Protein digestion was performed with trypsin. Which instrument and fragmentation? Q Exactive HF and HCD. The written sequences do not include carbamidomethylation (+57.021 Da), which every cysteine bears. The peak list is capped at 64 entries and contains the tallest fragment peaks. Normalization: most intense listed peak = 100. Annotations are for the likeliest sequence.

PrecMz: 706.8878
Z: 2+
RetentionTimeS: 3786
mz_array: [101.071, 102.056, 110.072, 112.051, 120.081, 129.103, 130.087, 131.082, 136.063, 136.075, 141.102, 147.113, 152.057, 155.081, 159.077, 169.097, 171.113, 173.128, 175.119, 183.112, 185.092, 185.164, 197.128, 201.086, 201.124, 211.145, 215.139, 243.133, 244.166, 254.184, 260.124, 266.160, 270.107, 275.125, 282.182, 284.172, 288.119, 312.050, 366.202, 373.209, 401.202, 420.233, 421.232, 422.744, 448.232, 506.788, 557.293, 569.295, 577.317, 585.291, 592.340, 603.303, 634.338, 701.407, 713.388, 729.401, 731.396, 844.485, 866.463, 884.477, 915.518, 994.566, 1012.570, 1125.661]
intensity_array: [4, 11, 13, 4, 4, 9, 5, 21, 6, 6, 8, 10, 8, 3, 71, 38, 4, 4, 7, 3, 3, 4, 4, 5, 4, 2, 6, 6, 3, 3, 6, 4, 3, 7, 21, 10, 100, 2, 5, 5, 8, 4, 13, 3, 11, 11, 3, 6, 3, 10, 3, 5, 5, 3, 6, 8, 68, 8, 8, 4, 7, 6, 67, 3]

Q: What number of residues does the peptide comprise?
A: 14 residues in total.

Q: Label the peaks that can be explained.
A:
| m/z | ion |
|---|---|
| 147.113 | y1 |
| 284.172 | y2 |
| 421.232 | y3 |
| 577.317 | y5 |
| 634.338 | y6 |
| 731.396 | y7 |
| 366.202 | y7++ |
| 844.485 | y8 |
| 422.744 | y8++ |
| 915.518 | y9 |
| 1012.570 | y10 |
| 506.788 | y10++ |
| 1125.661 | y11 |
| 159.077 | b2 |
| 288.119 | b3 |
| 401.202 | b4 |
| 569.295 | b6 |
| 129.103 | y1-H2O |
| 130.087 | y1-NH3 |
| 266.160 | y2-H2O |
| 270.107 | b3-H2O |
| 131.082 | a2 |
| 260.124 | a3 |
| 373.209 | a4 |
| 141.102 | internal-PA-CO |
| 155.081 | internal-PG |
| 169.097 | internal-PA |
| 201.086 | internal-AE |
| 211.145 | internal-LP |
| 215.139 | internal-EL-CO |
| 243.133 | internal-EL |
| 275.125 | internal-HH |
| 282.182 | internal-LPA |
| 448.232 | internal-PGGVH |
| 585.291 | internal-PGGVHH |
| 102.056 | E immonium |
| 110.072 | H immonium |

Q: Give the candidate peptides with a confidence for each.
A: {"SAELPALPGGVHHK": "99%"}